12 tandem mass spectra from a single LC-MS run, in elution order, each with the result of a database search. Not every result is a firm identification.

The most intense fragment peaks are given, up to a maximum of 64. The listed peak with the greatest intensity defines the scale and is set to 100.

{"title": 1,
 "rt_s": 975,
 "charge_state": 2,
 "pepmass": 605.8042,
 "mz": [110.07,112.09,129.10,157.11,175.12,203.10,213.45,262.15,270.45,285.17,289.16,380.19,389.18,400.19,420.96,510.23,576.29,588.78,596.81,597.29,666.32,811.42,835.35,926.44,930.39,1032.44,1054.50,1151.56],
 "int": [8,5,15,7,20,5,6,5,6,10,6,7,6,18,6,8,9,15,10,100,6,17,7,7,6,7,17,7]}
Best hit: RQDLH[Oxidation]QQNR, leaning
Annotation: imm. H = 110.07 | imm. R-17 = 112.09 | y1-18 = 157.11 | y1 = 175.12 | b2 = 285.17 | y2 = 289.16 | b6-17^2+ = 389.18 | b3 = 400.19 | b8-17^2+ = 510.23 | precursor-17^2+ = 597.29 | y6 = 811.42 | y7 = 926.44 | y8 = 1054.50

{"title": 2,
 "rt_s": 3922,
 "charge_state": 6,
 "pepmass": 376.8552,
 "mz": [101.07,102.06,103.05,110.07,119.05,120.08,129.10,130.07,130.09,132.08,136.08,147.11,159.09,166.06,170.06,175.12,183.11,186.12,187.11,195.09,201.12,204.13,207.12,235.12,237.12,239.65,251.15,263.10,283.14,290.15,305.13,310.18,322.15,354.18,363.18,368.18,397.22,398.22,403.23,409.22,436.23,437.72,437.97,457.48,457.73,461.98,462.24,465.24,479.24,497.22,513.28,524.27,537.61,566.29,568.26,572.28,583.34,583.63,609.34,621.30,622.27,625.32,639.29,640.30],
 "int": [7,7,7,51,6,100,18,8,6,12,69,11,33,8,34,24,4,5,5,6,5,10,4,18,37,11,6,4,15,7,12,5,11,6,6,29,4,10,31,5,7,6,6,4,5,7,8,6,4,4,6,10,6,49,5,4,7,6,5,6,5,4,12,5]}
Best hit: TYFPHFDVSHGSAQVK[Carbamidomethyl]GHGK, doubtful; else TYFPHFDVSHGSAQVKGH[Carbamidomethyl]GK, doubtful
Annotation under the best match: imm. Q = 101.07 | imm. H = 110.07 | imm. F = 120.08 | y1-18 = 129.10 | y1-17 = 130.09 | imm. Y = 136.08 | y1 = 147.11 | y2-18 = 186.12 | y2-17 = 187.11 | y2 = 204.13 | a2 = 237.12 | y7-17^2+ = 397.22 | y4 = 398.22 | internal PHFD = 497.22 | y10^2+ = 513.28 | y15^3+ = 537.61 | y12^2+ = 625.32

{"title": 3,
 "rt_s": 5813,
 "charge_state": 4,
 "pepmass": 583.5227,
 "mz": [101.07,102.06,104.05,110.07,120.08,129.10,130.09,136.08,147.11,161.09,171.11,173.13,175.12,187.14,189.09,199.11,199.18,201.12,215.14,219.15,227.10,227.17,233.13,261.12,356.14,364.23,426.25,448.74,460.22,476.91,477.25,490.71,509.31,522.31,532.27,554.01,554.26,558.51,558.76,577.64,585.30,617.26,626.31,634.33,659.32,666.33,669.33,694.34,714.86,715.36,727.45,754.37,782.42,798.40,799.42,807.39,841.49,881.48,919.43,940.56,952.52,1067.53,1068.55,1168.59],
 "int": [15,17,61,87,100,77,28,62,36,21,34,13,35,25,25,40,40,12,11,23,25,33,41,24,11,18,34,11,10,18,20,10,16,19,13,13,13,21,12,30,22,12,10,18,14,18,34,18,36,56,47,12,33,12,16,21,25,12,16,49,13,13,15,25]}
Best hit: TPQEFN[Deamidated]PEHFLDDNHSFKK, tentative; else TPQ[Deamidated]EFNPEHFLDDNHSFKK, doubtful
Annotation under the best match: imm. Q = 101.07 | imm. E = 102.06 | imm. H = 110.07 | imm. F = 120.08 | y1-18 = 129.10 | y1-17 = 130.09 | y1 = 147.11 | a2 = 171.11 | b2 = 199.11 | y4 = 509.31 | y11^2+ = 694.34 | y13^2+ = 807.39

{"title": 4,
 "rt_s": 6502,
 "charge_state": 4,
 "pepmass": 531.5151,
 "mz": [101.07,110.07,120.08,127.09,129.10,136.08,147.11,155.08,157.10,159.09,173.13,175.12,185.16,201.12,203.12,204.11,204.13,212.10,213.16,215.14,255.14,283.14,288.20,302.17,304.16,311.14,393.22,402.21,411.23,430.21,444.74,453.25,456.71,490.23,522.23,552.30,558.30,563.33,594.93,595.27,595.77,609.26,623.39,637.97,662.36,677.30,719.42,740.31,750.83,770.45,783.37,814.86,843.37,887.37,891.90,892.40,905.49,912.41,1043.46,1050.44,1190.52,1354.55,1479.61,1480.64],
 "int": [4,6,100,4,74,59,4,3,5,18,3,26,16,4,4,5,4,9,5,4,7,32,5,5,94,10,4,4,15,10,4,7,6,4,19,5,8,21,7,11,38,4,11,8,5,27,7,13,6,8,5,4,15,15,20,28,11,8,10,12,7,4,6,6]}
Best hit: VLKPGGAFYFMEH[Carbamidomethyl]VADER, leaning
Annotation: imm. H = 110.07 | imm. F = 120.08 | internal PG-28 = 127.09 | imm. Y = 136.08 | internal PG = 155.08 | y1 = 175.12 | a2 = 185.16 | internal PGG = 212.10 | b2 = 213.16 | internal PGGA = 283.14 | y2 = 304.16 | internal FY = 311.14 | internal PGGAF = 430.21 | y7^2+ = 456.71 | y4 = 490.23 | y8^2+ = 522.23 | y15^3+ = 594.93 | y15^3+ M+1 = 595.27 | y9^2+ = 595.77 | b7 = 623.39 | y10^2+ = 677.30 | y11^2+ = 750.83 | b8 = 770.45 | y6 = 783.37 | y13^2+ = 814.86 | y14^2+ = 843.37 | y15^2+ = 891.90 | y15^2+ M+1 = 892.40 | y7 = 912.41 | y8 = 1043.46 | y9 = 1190.52

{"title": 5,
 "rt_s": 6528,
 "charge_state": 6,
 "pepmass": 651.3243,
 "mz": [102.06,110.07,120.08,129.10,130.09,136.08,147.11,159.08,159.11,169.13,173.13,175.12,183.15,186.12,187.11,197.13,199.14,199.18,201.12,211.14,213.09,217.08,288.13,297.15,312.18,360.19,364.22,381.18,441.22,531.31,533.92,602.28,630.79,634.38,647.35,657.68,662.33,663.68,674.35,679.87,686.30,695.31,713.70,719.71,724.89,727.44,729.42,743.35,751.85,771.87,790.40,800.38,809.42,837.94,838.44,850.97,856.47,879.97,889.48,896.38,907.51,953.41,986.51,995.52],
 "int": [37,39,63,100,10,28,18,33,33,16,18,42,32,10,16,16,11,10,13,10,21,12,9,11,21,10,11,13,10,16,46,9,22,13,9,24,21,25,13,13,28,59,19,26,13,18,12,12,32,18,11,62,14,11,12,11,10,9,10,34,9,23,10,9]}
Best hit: EGKPVYISLPHFLHASPDVSEPIEGLH[Carbamidomethyl]PNEDEHR, doubtful; else EGKPVYISLPHFLHASPDVSEPIEGLHPNED[Carbamidomethyl]EHR, doubtful
Annotation under the best match: a1 = 102.06 | imm. H = 110.07 | imm. F = 120.08 | imm. Y = 136.08 | a2 = 159.08 | internal VS-28 = 159.11 | internal PV-28 = 169.13 | internal IS-28 = 173.13 | y1 = 175.12 | internal LP-28 = 183.15 | internal GK = 186.12 | internal VS = 187.11 | internal PV = 197.13 | internal IS = 201.12 | internal LP = 211.14 | internal PD = 213.09 | internal SE = 217.08 | b3-18 = 297.15 | y2 = 312.18 | internal PVY = 360.19 | y3 = 441.22 | y13^3+ = 533.92 | y9^2+ = 602.28 | y10^2+ = 630.79 | b18^3+ = 663.68 | b6 = 674.35 | y11-18^2+ = 686.30 | y11^2+ = 695.31 | y12^2+ = 751.85 | y13^2+ = 800.38 | b16-18^2+ = 879.97 | y7 = 896.38 | b18-17^2+ = 986.51

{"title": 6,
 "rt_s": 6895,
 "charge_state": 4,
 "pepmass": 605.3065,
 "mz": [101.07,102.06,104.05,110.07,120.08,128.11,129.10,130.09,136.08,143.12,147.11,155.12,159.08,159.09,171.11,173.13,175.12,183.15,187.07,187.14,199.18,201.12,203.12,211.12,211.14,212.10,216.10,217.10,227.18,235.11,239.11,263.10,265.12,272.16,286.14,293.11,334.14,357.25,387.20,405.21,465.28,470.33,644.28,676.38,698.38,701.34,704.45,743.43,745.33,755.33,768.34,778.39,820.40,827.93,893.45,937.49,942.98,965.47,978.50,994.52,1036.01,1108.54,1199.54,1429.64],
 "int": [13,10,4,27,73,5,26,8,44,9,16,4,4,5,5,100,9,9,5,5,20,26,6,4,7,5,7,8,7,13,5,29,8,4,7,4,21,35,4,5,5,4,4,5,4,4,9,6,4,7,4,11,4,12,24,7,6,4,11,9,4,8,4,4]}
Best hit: TVFDAVMVC[Carbamidomethyl]SGH[Oxidation]H[Oxidation]IQPHLPLK, doubtful
Annotation: imm. Q = 101.07 | imm. M = 104.05 | imm. H = 110.07 | imm. F = 120.08 | y1-18 = 129.10 | y1-17 = 130.09 | internal AV-28 = 143.12 | y1 = 147.11 | internal DA-28 = 159.08 | internal AV = 171.11 | a2 = 173.13 | internal LP-28 = 183.15 | internal DA = 187.07 | b2 = 201.12 | internal LP = 211.14 | internal FD-28 = 235.11 | internal FD = 263.10 | internal DAV = 286.14 | internal FDA = 334.14 | y3 = 357.25 | y4 = 470.33 | y12^2+ = 698.38 | y6 = 704.45 | y13^2+ = 778.39 | y14^2+ = 827.93 | y15^2+ = 893.45 | y16^2+ = 942.98 | y17^2+ = 978.50 | y18^2+ = 1036.01

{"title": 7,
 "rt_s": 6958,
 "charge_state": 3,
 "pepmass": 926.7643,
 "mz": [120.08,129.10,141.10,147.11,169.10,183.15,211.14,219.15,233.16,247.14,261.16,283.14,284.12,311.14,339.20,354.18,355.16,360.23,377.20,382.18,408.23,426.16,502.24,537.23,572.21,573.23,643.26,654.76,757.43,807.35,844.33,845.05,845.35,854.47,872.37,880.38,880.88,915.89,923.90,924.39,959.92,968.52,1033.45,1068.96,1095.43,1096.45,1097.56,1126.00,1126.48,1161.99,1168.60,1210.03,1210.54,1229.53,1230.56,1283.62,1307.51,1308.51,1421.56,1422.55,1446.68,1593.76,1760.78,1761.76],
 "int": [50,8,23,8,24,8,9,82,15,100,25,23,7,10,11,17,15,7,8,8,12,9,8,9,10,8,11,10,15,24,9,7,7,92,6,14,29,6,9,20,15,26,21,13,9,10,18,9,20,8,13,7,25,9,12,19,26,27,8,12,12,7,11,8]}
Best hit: FVLPANAFASPLQN[Deamidated]PDNHC[Carbamidomethyl]FC[Carbamidomethyl]TEK, tentative; else FVLPANAFASPLQ[Deamidated]NPDNHC[Carbamidomethyl]FC[Carbamidomethyl]TEK, doubtful; else FVLPANAFASPLQNPDN[Deamidated]HC[Carbamidomethyl]FC[Carbamidomethyl]TEK, doubtful
Annotation under the best match: imm. F = 120.08 | y1-18 = 129.10 | internal PA-28 = 141.10 | y1 = 147.11 | internal PA = 169.10 | internal LP-28 = 183.15 | internal LP = 211.14 | a2 = 219.15 | b2 = 247.14 | internal PAN = 283.14 | internal PLQ = 339.20 | internal PANA = 354.18 | b3 = 360.23 | y3 = 377.20 | y4 = 537.23 | y6 = 844.33 | y14-17^2+ = 872.37 | y14^2+ = 880.88 | y15-17^2+ = 915.89 | y15^2+ = 924.39 | y16^2+ = 959.92 | y17^2+ = 1033.45 | y18^2+ = 1068.96 | y8 = 1095.43 | b11-18 = 1097.56 | y19^2+ = 1126.00 | y21^2+ = 1210.03 | y10 = 1307.51 | y10 M+1 = 1308.51 | y11 = 1422.55

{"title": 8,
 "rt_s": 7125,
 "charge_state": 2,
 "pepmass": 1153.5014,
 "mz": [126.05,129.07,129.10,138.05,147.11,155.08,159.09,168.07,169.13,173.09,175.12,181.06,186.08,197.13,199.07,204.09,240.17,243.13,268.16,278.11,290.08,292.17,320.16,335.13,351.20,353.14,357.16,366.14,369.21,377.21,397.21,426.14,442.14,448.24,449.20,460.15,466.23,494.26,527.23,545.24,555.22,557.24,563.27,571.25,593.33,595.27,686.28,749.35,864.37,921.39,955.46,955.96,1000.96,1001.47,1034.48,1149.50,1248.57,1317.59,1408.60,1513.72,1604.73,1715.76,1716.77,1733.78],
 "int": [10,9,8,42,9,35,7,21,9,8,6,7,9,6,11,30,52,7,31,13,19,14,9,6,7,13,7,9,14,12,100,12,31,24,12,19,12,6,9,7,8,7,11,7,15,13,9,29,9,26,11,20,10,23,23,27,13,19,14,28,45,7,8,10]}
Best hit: EC[Carbamidomethyl]P[Oxidation]GIEPVC[Carbamidomethyl]VDLGDWDATEK, leaning
Annotation: y1-18 = 129.10 | y1 = 147.11 | imm. W = 159.09 | b2 = 290.08 | internal PVC[Carbamidomethyl] = 357.16 | y3 = 377.21 | internal GIEP = 397.21 | b4-18 = 442.14 | y4 = 448.24 | b4 = 460.15 | b5-18 = 555.22 | y5 = 563.27 | internal PVC[Carbamidomethyl]VD = 571.25 | y6 = 749.35 | y7 = 864.37 | y8 = 921.39 | y9 = 1034.48 | y10 = 1149.50 | y11 = 1248.57 | y12 = 1408.60 | y14 = 1604.73 | y15-18 = 1715.76 | y15-18 M+1 = 1716.77

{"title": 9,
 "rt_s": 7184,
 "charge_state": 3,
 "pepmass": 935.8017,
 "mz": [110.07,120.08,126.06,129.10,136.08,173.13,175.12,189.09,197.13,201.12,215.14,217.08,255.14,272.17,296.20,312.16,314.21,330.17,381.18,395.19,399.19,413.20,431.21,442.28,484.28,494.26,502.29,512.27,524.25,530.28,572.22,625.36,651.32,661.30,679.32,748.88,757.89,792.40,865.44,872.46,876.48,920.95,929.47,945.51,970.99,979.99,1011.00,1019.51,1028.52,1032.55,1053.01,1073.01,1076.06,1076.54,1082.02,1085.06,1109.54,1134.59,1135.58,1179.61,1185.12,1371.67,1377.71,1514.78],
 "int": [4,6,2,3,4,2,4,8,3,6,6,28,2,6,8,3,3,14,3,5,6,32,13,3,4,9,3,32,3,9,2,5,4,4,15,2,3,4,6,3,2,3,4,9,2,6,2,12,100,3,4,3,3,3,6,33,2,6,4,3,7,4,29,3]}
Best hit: SELTVIP[Oxidation]TQGGTHPTFSC[Carbamidomethyl]SFSLGLPR, doubtful; else SELTVIPTQGGTHP[Oxidation]TFSC[Carbamidomethyl]SFSLGLPR, doubtful; else SELTVIPTQGGTH[Oxidation]PTFSC[Carbamidomethyl]SFSLGLPR, doubtful
Annotation under the best match: imm. H = 110.07 | imm. F = 120.08 | y1 = 175.12 | a2 = 189.09 | b2 = 217.08 | y2-17 = 255.14 | y2 = 272.17 | internal LTV-18 = 296.20 | b3-18 = 312.16 | internal LTV = 314.21 | b3 = 330.17 | b4-18 = 413.20 | b4 = 431.21 | y4 = 442.28 | a5 = 502.29 | b5-18 = 512.27 | b5 = 530.28 | b6-18 = 625.36 | y20-18^2+ = 1073.01 | y20^2+ = 1082.02 | y12 = 1371.67

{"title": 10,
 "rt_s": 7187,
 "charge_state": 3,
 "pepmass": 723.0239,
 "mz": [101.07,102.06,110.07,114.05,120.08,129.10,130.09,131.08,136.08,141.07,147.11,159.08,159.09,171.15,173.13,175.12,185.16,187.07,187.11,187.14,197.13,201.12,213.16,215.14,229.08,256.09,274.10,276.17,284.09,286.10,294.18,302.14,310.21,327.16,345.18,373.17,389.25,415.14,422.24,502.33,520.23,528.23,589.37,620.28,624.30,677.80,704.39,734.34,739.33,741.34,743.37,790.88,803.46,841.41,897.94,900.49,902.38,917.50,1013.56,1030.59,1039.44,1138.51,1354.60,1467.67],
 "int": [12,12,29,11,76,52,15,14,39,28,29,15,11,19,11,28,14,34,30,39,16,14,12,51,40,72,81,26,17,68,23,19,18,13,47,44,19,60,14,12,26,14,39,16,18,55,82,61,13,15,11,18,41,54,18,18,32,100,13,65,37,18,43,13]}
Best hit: GTDVITLLN[Deamidated]TVHYDSDQFK, confident
Precursor mass error: +0.8 ppm; Matched intensity: 58%
Annotation: imm. Q = 101.07 | imm. H = 110.07 | imm. F = 120.08 | y1-18 = 129.10 | y1-17 = 130.09 | a2 = 131.08 | imm. Y = 136.08 | b2-18 = 141.07 | y1 = 147.11 | b2 = 159.08 | internal TV-28 = 173.13 | internal VI-28 = 185.16 | internal IT-28 = 187.14 | internal IT-18 = 197.13 | internal TV = 201.12 | internal VI = 213.16 | internal IT = 215.14 | b3-18 = 256.09 | b3 = 274.10 | y2 = 294.18 | a4 = 345.18 | b4 = 373.17 | y3 = 422.24 | y8^2+ = 520.23 | y10^2+ = 620.28 | y5 = 624.30 | y11^2+ = 677.80 | y12^2+ = 734.34 | y6 = 739.33 | y13^2+ = 790.88 | y14^2+ = 841.41 | y15^2+ = 897.94 | y7 = 902.38 | y8 = 1039.44 | y9 = 1138.51 | y11 = 1354.60 | y12 = 1467.67

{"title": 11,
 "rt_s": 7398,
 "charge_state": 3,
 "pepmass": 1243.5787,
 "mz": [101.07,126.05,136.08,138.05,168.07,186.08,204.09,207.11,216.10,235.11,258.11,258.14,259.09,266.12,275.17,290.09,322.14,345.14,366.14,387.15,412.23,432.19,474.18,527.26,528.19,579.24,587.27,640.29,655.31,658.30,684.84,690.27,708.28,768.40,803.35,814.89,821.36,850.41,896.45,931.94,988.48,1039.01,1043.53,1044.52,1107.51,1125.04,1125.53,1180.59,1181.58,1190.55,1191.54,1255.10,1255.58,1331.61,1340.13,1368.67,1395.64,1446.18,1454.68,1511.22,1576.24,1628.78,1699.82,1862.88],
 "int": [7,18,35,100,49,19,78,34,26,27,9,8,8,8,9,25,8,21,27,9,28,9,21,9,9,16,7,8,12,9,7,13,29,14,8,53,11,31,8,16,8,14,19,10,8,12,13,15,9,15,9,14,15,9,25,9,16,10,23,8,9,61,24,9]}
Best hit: AYSQEEITQGLEMGDTLYAPYSTHFQLQN[Deamidated]HQK, confident
Precursor mass error: +1.1 ppm; Matched intensity: 64%
Annotation: imm. Q = 101.07 | imm. Y = 136.08 | a2 = 207.11 | internal SQ = 216.10 | b2 = 235.11 | internal QE = 258.11 | y2-17 = 258.14 | internal EE = 259.09 | internal HQ = 266.12 | y2 = 275.17 | b3 = 322.14 | internal SQE = 345.14 | internal QEE = 387.15 | y3 = 412.23 | b4-18 = 432.19 | internal SQEE = 474.18 | y4 = 527.26 | b5 = 579.24 | y5 = 655.31 | y11^2+ = 684.84 | b6-18 = 690.27 | b6 = 708.28 | y6 = 768.40 | b7-18 = 803.35 | y13^2+ = 814.89 | b7 = 821.36 | y14^2+ = 850.41 | y7 = 896.45 | y15^2+ = 931.94 | y16^2+ = 988.48 | y17^2+ = 1039.01 | y8 = 1043.53 | y19^2+ = 1125.04 | y9 = 1180.59 | y20^2+ = 1190.55 | b12-18 = 1331.61 | y23^2+ = 1340.13 | y11 = 1368.67 | y24-17^2+ = 1395.64 | y25-17^2+ = 1446.18 | y25^2+ = 1454.68 | y26^2+ = 1511.22 | y13 = 1628.78 | y14 = 1699.82 | y15 = 1862.88

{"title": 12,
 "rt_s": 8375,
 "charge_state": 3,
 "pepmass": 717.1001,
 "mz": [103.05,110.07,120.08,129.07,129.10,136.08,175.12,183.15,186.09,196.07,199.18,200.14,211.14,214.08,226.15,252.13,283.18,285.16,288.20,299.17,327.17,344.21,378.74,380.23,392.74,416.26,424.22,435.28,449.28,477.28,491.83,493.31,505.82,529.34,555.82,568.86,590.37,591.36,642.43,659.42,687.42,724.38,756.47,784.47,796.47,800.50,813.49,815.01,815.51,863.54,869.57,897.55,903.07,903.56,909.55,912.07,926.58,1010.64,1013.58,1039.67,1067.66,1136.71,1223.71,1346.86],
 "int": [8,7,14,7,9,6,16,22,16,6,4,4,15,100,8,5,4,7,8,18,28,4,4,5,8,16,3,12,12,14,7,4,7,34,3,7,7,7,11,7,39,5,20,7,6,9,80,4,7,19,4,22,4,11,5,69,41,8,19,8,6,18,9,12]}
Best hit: [Formyl]-GQLPPGPKPLPILGNLLQLR, fairly confident
Precursor mass error: +0.1 ppm; Matched intensity: 75%
Annotation: y1 = 175.12 | internal LP-28 = 183.15 | a2 = 186.09 | b2-18 = 196.07 | internal LP = 211.14 | b2 = 214.08 | internal PK = 226.15 | internal PPG = 252.13 | internal GPK = 283.18 | internal LGN = 285.16 | y2 = 288.20 | a3 = 299.17 | b3 = 327.17 | y6^2+ = 378.74 | internal PGPK = 380.23 | y3 = 416.26 | b4 = 424.22 | internal PPGPK = 477.28 | y4 = 529.34 | b11^2+ = 555.82 | y10^2+ = 568.86 | internal PGPKPL = 590.37 | y5 = 642.43 | y6 = 756.47 | y7-17 = 796.47 | y7 = 813.49 | y15^2+ = 815.01 | y15^2+ M+1 = 815.51 | y16^2+ = 863.54 | y17-17^2+ = 903.56 | y8-17 = 909.55 | y17^2+ = 912.07 | y8 = 926.58 | b10 = 1013.58 | y9 = 1039.67 | y10 = 1136.71 | b12 = 1223.71 | y12 = 1346.86

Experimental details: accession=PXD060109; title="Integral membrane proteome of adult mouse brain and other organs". Biological source: Mus musculus. Experimental condition: genotype: wild type; material: lung; extract: integral membrane fraction (carbonate-extracted); time: adult. Digestion protease: trypsin.